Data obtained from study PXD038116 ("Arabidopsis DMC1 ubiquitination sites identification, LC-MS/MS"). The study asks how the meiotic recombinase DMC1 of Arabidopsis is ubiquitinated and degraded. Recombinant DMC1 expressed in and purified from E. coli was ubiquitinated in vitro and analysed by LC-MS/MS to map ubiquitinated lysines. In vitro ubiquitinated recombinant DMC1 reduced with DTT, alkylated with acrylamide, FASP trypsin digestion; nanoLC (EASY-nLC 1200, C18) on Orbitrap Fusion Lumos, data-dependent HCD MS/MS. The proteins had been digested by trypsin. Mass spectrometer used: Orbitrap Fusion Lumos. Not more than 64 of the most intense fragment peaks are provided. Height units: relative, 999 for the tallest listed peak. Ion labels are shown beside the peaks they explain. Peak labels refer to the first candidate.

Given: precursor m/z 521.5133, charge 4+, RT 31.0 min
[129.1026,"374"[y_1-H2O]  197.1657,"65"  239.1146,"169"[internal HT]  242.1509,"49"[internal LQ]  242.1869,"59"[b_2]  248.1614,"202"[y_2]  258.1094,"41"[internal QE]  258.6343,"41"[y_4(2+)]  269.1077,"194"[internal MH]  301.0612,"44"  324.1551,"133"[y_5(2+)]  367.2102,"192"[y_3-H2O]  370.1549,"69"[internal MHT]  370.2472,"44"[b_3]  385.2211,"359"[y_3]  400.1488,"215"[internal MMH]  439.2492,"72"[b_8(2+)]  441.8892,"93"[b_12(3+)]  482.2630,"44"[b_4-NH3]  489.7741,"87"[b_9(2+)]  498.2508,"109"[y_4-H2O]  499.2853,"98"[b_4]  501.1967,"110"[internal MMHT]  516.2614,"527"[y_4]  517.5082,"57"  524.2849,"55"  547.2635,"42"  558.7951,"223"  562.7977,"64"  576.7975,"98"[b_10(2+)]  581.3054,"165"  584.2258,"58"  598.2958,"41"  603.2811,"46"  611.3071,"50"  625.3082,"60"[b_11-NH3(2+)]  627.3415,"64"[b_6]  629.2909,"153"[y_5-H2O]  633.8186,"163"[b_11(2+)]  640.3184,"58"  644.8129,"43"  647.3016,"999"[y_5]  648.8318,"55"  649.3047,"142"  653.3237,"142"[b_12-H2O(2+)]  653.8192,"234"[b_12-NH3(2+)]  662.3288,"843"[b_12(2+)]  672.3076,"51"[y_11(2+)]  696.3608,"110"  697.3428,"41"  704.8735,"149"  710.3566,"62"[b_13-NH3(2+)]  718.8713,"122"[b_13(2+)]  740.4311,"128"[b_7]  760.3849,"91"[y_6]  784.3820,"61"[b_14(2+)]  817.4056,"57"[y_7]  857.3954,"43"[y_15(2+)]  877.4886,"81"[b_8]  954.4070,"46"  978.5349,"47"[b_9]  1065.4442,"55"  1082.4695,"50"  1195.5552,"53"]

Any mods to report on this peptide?
Yes. Mods: propionamide on C10.

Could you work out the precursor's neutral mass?
Evaluating 4 × (m/z − 1.00728) gives 2082.024 Da.

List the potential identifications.
KLQEAGIHTC[+71.0371]NGLMMHTK, 99%

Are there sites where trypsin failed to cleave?
Missed sites: 1, after K1.

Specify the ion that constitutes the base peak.
Peak m/z 647.3016 -> y_5: the last 5 residues (MMHTK), charge 1+.

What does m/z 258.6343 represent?
mz=258.6343; ion=y_4(2+); description=the last 4 residues (MHTK), charge 2+